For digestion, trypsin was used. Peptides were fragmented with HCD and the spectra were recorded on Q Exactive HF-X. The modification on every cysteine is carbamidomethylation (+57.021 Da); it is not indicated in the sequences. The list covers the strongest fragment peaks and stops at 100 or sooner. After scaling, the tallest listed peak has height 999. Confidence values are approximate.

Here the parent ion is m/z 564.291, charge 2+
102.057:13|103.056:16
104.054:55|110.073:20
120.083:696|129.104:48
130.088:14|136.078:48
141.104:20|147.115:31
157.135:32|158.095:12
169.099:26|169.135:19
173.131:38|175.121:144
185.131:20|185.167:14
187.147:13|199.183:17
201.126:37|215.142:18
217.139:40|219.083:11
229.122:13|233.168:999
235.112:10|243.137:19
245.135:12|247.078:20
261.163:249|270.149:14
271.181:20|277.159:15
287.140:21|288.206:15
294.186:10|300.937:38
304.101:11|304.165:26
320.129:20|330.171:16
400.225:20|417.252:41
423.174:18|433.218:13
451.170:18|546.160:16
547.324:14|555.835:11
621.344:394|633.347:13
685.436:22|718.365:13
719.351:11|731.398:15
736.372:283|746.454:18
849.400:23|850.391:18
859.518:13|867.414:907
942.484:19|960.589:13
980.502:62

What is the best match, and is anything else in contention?
FIMDGFIER, 0.99

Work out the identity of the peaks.
233.168 a2; 867.414 y7; 120.083 F immonium; 621.344 y5; 736.372 y6; 261.163 b2; 175.121 y1; 980.502 y8; 104.054 M immonium; 417.252 y3; 217.139 internal IM-CO; 304.165 y2; 849.400 y7-H2O; 287.140 y2-NH3; 400.225 y3-NH3; 320.129 internal DGF; 247.078 internal MD; 243.137 internal IE; 451.170 internal MDGF; 215.142 internal IE-CO; 850.391 y7-NH3; 102.057 E immonium; 718.365 y6-H2O; 158.095 y1-NH3; 245.135 internal IM; 304.101 internal MDG; 219.083 internal MD-CO; 719.351 y6-NH3